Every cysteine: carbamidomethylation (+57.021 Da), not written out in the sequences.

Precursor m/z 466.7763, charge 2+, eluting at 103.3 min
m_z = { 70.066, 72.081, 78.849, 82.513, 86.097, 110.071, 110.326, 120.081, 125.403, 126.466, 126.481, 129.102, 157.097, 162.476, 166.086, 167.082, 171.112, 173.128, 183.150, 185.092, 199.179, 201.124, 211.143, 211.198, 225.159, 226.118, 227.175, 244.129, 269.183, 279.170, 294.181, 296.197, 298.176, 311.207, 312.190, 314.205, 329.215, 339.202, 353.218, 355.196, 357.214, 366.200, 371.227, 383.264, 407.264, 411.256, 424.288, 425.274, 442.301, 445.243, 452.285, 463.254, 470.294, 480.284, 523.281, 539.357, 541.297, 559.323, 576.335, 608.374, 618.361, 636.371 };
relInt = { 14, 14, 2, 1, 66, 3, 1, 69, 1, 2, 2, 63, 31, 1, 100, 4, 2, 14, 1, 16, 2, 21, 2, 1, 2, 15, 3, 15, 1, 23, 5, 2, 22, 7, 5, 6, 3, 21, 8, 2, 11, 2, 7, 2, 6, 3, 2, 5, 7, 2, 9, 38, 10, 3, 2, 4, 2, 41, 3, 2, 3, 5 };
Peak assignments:
- y1 +F, 166.086
- y2 +L, 279.170
- y3 +S, 366.200
- y4 +P, 463.254
- y5 +L, 576.335
- b2 +GV, 157.097
- b3 +S, 244.129
- b4 +L, 357.214
- b5 +L, 470.294
- y4-H2O, 445.243
- b3-H2O, 226.118
- b4-H2O, 339.202
- b5-H2O, 452.285
- b7-H2O, 636.371
- a2, 129.102
- a4, 329.215
- a5, 442.301
- PS-H2O internal, 167.082
- SL-CO internal, 173.128
- LP-CO internal, 183.150
- PS internal, 185.092
- LL-CO internal, 199.179
- SL internal, 201.124
- LP internal, 211.143
- LL internal, 227.175
- SLL-H2O internal, 296.197
- LPS internal, 298.176
- SLL internal, 314.205
- SLLP internal, 411.256
- imm P, 70.066
- imm V, 72.081
- imm L/I, 86.097
- imm F, 120.081
Sequence: GVSLLPSLF
Est. probability: 0.99
Modifications: none | Monoisotopic mass: 931.5379 Da | Bonds covered: 7 of 8 | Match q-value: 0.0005 | Organism: Sordaria macrospora

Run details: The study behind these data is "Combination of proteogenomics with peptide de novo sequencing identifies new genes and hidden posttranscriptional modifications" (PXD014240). This sample is of Sordaria macrospora origin. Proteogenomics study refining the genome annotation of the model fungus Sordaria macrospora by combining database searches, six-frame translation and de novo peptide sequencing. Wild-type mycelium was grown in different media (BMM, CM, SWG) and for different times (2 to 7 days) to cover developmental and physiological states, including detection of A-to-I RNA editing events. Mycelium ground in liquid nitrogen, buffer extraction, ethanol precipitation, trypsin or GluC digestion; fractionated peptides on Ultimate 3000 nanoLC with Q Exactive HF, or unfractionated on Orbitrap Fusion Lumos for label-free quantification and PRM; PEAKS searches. Sample details: strain: R19027 (wild type); genotype: wild type; genome: PRJNA391581; material: mycelium; time: 7 days; medium: BMM liquid medium; method: trypsin digestion, pH 8. Protein cleavage by trypsin.